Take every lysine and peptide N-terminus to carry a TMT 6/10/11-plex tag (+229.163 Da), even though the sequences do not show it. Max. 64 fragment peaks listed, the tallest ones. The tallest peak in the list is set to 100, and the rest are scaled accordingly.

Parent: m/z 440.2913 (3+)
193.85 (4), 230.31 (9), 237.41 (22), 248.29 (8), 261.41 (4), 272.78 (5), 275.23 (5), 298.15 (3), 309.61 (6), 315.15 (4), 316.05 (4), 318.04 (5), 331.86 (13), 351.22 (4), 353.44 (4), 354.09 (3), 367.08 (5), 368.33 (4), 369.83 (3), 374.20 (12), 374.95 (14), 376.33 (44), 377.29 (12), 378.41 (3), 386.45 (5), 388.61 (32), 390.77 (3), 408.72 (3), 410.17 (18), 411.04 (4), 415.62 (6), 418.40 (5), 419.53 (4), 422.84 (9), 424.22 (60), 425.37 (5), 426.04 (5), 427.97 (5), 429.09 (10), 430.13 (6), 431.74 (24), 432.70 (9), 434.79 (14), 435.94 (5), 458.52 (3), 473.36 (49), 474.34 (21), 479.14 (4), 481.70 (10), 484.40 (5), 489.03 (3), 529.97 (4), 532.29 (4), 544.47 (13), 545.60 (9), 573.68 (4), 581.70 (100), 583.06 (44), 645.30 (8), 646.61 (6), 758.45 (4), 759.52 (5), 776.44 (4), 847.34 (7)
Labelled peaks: {"y2++": 237.41, "b3++": 331.86, "y1+": 376.33, "y1+ iso1": 377.29, "b4++": 388.61, "b5++": 424.22, "y2+": 473.36, "y2+ iso1": 474.34, "y3+": 544.47}
Possible sequences:
  RYILAPK 0.95
Formula: C57[13C]8H109N13[15N]2O13; Calculated monoisotopic mass: 1317.8538 Da; Precursor mass error: -1.3 ppm; Bond coverage: 4 of 6; Order taken from the database: R1-I3

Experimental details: The enzyme used for digestion was trypsin. Instrument and fragmentation method: Orbitrap Fusion Lumos, CID. Fragment m/z values are accurate only to about 0.5.